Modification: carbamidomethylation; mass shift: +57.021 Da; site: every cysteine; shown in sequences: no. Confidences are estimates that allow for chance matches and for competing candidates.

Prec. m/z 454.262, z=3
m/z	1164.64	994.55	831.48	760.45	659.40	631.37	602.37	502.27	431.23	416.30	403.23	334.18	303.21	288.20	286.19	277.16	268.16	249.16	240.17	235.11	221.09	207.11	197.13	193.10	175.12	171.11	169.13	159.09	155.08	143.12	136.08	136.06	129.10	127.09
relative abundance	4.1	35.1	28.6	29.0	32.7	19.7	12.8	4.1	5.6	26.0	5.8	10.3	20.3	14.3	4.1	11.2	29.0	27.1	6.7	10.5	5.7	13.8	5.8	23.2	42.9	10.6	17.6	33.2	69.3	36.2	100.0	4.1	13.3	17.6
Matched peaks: 175.12 -> y1, 303.21 -> y2, 416.30 -> y3, 602.37 -> y4, 659.40 -> y5, 760.45 -> y6, 831.48 -> y7, 994.55 -> y8, 197.13 -> b2, 286.19 -> y2-NH3, 169.13 -> a2, 127.09 -> internal PG-CO, 143.12 -> internal GI-CO, 155.08 -> internal PG, 171.11 -> internal GI, 207.11 -> internal YA-CO, 235.11 -> internal YA, 249.16 -> internal IY-CO, 268.16 -> internal PGI, 277.16 -> internal IY, 334.18 -> internal GIY, 431.23 -> internal PGIY, 502.27 -> internal PGIYA, 136.08 -> Imm-Y, 159.09 -> Imm-W
Rank 1: VPGIYATGWIKR (80%) / VPGLYATGWIKR (10%) / IPGVYATGWIKR (5%)

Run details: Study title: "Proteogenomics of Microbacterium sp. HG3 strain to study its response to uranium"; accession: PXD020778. The sample was taken from Microbacterium sp. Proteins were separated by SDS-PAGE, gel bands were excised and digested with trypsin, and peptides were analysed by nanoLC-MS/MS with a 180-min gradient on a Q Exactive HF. Sample conditions: strain: HG3. The proteins were cleaved with trypsin. The spectra were recorded on Q Exactive HF.